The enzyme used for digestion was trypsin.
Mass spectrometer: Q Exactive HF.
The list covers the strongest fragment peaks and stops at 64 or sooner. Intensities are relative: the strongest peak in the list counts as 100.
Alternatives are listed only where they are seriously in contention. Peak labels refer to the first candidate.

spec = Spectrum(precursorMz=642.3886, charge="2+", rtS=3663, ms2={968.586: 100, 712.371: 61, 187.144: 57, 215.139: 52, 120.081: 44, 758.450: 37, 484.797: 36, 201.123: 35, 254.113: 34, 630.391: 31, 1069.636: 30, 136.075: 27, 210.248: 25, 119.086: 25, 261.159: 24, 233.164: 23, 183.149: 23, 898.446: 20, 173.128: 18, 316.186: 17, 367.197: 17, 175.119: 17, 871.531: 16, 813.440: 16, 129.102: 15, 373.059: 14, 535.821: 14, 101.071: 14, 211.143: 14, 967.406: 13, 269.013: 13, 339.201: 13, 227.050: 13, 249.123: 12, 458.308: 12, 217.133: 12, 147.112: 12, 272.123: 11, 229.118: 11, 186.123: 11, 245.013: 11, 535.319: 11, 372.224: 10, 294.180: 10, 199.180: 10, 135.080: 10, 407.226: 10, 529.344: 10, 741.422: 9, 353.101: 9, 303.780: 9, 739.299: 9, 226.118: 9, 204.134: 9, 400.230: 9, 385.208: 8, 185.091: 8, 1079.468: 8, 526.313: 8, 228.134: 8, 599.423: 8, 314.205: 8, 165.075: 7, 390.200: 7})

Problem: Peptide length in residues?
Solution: 12 amino acid residues.

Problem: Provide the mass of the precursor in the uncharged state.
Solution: Computed: 1282.763 Da. Method: (m/z − 1.00728) × 2.

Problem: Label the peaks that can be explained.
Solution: y1 175.119, y4 458.308, y5 529.344, y6 630.391, y7 758.450, y8 871.531, y9 968.586, y9^2 484.797, y10 1069.636, y10^2 535.319, b2 215.139, b3 316.186, y7-NH3 741.422, a2 187.144, PLQ internal 339.201, immonium Q 101.071, y10^2+i 535.821

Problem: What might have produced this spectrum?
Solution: TLTPLQTAGLLR
Est. probability: 0.99

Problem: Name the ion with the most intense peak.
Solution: The peak at m/z 968.586 comes from y9, that is, the last 9 residues (PLQTAGLLR), charge 1+.

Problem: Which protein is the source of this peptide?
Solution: Vacuolar protein sorting-associated protein 33A-like (LOC116294063, A0A6P8HQR9, Actinia tenebrosa), residues 452 to 463.

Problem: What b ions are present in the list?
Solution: b2 and b3.

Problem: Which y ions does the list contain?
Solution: y1, y4, y5, y6, y7, y8, y9 and y10.